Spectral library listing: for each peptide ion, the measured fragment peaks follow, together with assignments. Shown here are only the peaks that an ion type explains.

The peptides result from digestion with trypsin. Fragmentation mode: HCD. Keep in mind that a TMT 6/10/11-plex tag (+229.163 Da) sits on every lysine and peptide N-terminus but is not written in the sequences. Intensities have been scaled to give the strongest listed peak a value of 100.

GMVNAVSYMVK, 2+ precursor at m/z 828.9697
104.054 <2.5>(imm M) 136.077 <7.4>(imm Y) 230.172 <100.0>(intact tag) 251.105 <3.1>(internal SY) 259.199 <7.7>(a1) 285.158 <4.0>(internal VNA) 287.193 <32.6>(b1) 345.163 <2.5>(internal MVN)
376.279 <44.4>(y1) 390.241 <25.5>(a2) 418.236 <43.8>(b2) 475.348 <21.9>(y2) 489.310 <13.9>(a3) 517.305 <25.1>(b3) 603.355 <6.0>(a4) 606.392 <11.2>(y3)
631.350 <40.2>(b4) 674.393 <15.1>(a5) 702.386 <35.2>(b5) 769.454 <8.2>(y4) 773.462 <6.4>(a6) 801.454 <18.3>(b6) 820.457 <4.2>(parent-NH3(2+)) 856.488 <15.9>(y5)
870.477 <6.9>(b7-H2O) 888.491 <17.7>(b7) 955.562 <7.3>(y6) 1026.600 <4.2>(y7) 1033.551 <5.7>(b8-H2O) 1051.555 <9.2>(b8) 1140.642 <4.8>(y8) 1182.604 <8.7>(b9)
1281.656 <3.0>(b10)
Estimated probability: 99%

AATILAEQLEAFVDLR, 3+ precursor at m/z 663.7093
101.071 <12.5>(imm Q) 102.055 <17.2>(imm E) 120.081 <7.7>(imm F) 158.092 <3.4>(y1-NH3) 173.092 <6.0>(internal AT) 175.119 <19.3>(y1) 185.128 <4.1>(internal LA) 201.086 <27.3>(internal AE)
214.155 <3.6>(internal QL-CO) 230.170 <5.8>(intact tag) 240.097 <16.8>(internal EQ-H2O) 242.149 <3.6>(internal QL) 243.134 <7.8>(internal LE) 258.107 <11.2>(internal EQ) 271.175 <4.9>(y2-NH3) 288.201 <86.2>(y2)
301.207 <3.7>(b1) 314.170 <7.5>(internal LAE) 329.144 <9.4>(internal AEQ) 353.181 <4.1>(internal EQL-H2O) 362.171 <3.0>(internal FVD) 371.192 <3.8>(internal EQL) 372.245 <8.6>(b2) 386.206 <3.4>(y3-NH3)
403.229 <13.5>(y3) 442.229 <3.9>(internal LAEQ) 455.281 <5.7>(b3-H2O) 473.291 <36.6>(b3) 502.298 <11.4>(y4) 536.791 <4.1>(y9-H2O(2+)) 558.382 <7.5>(a4) 568.365 <8.5>(b4-H2O)
586.375 <100.0>(b4) 649.366 <31.7>(y5) 671.460 <3.0>(a5) 699.459 <88.7>(b5) 720.403 <47.2>(y6) 770.495 <59.7>(b6) 831.433 <7.7>(y7-H2O) 849.445 <72.0>(y7)
899.537 <29.2>(b7) 962.530 <37.8>(y8) 1027.596 <18.6>(b8) 1073.565 <8.4>(y9-NH3) 1090.588 <12.7>(y9) 1219.627 <6.7>(y10) 1290.675 <4.0>(y11)
Estimated probability: 90%

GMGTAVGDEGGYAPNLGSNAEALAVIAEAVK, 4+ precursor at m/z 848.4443
136.076 <79.4>(imm Y) 212.103 <9.7>(internal PN) 230.171 <8.1>(intact tag) 272.122 <5.3>(internal VGD) 314.170 <6.8>(internal EAL) 325.186 <8.1>(internal PNL) 359.118 <5.9>(internal GDEG) 376.275 <74.7>(y1)
475.343 <68.7>(y2) 546.380 <45.0>(y3) 576.304 <8.1>(b4) 647.335 <26.9>(b5) 675.424 <50.6>(y4) 803.430 <9.6>(b7) 859.547 <34.4>(y6) 918.454 <21.9>(b8)
958.619 <13.1>(y7) 998.566 <100.0>(y18(2+)) 1029.657 <15.1>(y8) 1034.087 <17.6>(y19(2+)) 1047.497 <20.0>(b9) 1104.523 <9.9>(b10) 1142.726 <5.4>(y9) 1161.540 <76.0>(b11)
1296.603 <5.0>(a12) 1324.606 <24.5>(b12) 1395.642 <42.8>(b13)
Estimated probability: 90%

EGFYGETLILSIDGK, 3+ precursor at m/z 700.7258
102.055 <6.0>(imm E) 120.081 <5.5>(imm F) 136.075 <6.4>(imm Y) 173.127 <8.6>(internal LS-CO) 187.070 <4.3>(internal GE) 201.123 <9.9>(internal LS) 227.175 <5.9>(internal LI) 230.170 <21.8>(intact tag)
376.275 <19.3>(y1) 433.297 <77.2>(y2) 548.323 <100.0>(y3) 563.302 <15.5>(b3) 661.407 <33.5>(y4) 726.366 <23.4>(b4) 748.438 <60.8>(y5) 783.386 <18.9>(b5)
843.521 <3.8>(y6-H2O) 861.526 <27.1>(y6) 912.427 <31.6>(b6) 974.616 <6.4>(y7) 995.466 <44.4>(b7-H2O) 1013.478 <51.8>(b7) 1098.572 <4.2>(a8) 1108.546 <6.4>(b8-H2O)
1126.562 <56.3>(b8) 1239.640 <15.7>(b9) 1421.745 <5.4>(b11-H2O)
Estimated probability: 90%

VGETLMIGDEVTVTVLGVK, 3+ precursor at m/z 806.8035
183.112 <6.0>(internal VT-H2O) 201.124 <14.1>(internal VT) 230.170 <38.4>(intact tag) 245.075 <8.9>(internal DE) 376.275 <53.3>(y1) 475.344 <27.4>(y2) 532.364 <100.0>(y3) 616.350 <6.7>(b4)
645.447 <56.3>(y4) 729.435 <36.5>(b5) 845.561 <22.5>(y6) 860.474 <65.5>(b6) 973.560 <38.6>(b7) 1030.582 <11.5>(b8) 1145.597 <18.0>(b9) 1274.645 <17.2>(b10)
1373.722 <15.4>(b11)
Estimated probability: 90%

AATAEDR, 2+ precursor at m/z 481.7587
102.055 <14.8>(imm E) 112.087 <12.2>(imm R-NH3) 145.097 <4.0>(internal AT-CO) 155.081 <5.0>(internal AT-H2O) 157.107 <2.6>(y1-H2O) 158.092 <22.2>(y1-NH3) 173.091 <7.8>(internal AT) 175.119 <100.0>(y1)
201.086 <3.4>(internal AE) 230.170 <54.3>(intact tag) 273.118 <14.8>(y2-NH3) 273.211 <12.6>(a1) 290.144 <55.5>(y2) 301.206 <18.6>(b1) 344.249 <6.5>(a2) 372.244 <18.6>(b2)
455.281 <4.7>(b3-H2O) 472.754 <3.3>(parent-H2O(2+)) 473.292 <29.8>(b3) 490.221 <2.7>(y4) 516.333 <6.5>(a4) 526.319 <3.7>(b4-H2O) 544.328 <25.2>(b4) 591.269 <3.2>(y5)
645.377 <7.7>(a5) 662.308 <11.3>(y6) 673.371 <30.9>(b5) 788.399 <26.9>(b6)
Estimated probability: 90%